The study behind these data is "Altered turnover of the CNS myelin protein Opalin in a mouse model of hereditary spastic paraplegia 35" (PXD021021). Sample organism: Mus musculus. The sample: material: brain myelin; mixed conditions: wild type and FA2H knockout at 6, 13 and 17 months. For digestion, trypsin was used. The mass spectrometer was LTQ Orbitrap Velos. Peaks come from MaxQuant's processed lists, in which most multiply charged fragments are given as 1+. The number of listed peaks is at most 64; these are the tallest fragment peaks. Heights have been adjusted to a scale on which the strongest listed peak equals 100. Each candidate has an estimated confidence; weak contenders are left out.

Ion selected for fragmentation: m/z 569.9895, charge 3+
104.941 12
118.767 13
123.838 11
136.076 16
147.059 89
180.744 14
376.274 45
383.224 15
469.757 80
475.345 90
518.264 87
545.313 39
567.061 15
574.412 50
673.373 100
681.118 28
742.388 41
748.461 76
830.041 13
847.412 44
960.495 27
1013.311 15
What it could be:
1. [+229.1629]-DTVQC[+71.0371]LC[+71.0371]VVK[+229.1629] (99%)
Mods: a TMT 6/10/11-plex tag on the N-terminus, propionamide on C5, propionamide on C7 and a TMT 6/10/11-plex tag on K10 | Share of listed intensity explained: 51% | Bonds covered: 7 of 9 | Protein match: Myelin-associated glycoprotein (Mag, P20917) | Protein positions: 426-435 | Organism: Mus musculus | Measured neutral mass: 1706.947 Da | Order taken from the database: D1-V3
Peaks accounted for:
* 673.373 = b4+
* 475.345 = y2+
* 748.461 = y4+
* 574.412 = y3+
* 376.274 = y1+
* 847.412 = b5+
* 545.313 = b3+
* 960.495 = b6+